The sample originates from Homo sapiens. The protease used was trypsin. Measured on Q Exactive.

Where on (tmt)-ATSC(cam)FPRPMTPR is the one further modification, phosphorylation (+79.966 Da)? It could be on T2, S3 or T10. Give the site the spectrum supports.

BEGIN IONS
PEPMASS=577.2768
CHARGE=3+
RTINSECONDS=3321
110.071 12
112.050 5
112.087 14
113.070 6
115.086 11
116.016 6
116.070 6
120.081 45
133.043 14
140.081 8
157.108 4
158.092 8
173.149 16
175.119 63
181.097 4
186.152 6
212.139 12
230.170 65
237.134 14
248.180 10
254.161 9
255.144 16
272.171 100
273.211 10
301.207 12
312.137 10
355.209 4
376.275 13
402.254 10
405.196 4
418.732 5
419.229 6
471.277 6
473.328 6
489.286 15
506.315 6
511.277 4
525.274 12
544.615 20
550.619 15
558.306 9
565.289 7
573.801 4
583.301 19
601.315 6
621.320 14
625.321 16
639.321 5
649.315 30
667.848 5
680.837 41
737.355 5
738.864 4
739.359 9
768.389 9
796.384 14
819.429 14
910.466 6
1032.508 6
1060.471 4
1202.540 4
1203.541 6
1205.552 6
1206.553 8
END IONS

b3 at 489.286, b4 at 649.315 and b5 at 796.384: consistent with T10, not with S3. There is a fit between b3 at 489.286, b4 at 649.315 and b5 at 796.384 and T10, and none between b3 at 489.286, b4 at 649.315 and b5 at 796.384 and T2. The peptide is (tmt)-ATSC(cam)FPRPMT(ph)PR, with the modification on T10.

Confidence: confident, 99%
Explained peaks: 272.17 y2, 230.17 intact tag, 175.12 y1, 120.08 immonium F, 680.84 b10-H3PO4 2+, 649.32 b4, 544.62 prec-H3PO4 3+, 583.30 y5-H3PO4, 255.14 y2-NH3, 489.29 b3, 796.38 b5, 621.32 a4, 133.04 immonium C(cam), 112.09 immonium R-NH3, 525.27 b7 2+, 301.21 b1, 273.21 a1, 402.25 b2, 254.16 y2-H2O, 768.39 a5, 158.09 y1-NH3, 565.29 b8-NH3 2+, 1032.51 b7-NH3, 471.28 b3-H2O, 639.32 b9 2+, 418.73 y7-H3PO4 2+, 355.21 y3-H3PO4, 157.11 y1-H2O, 573.80 b8 2+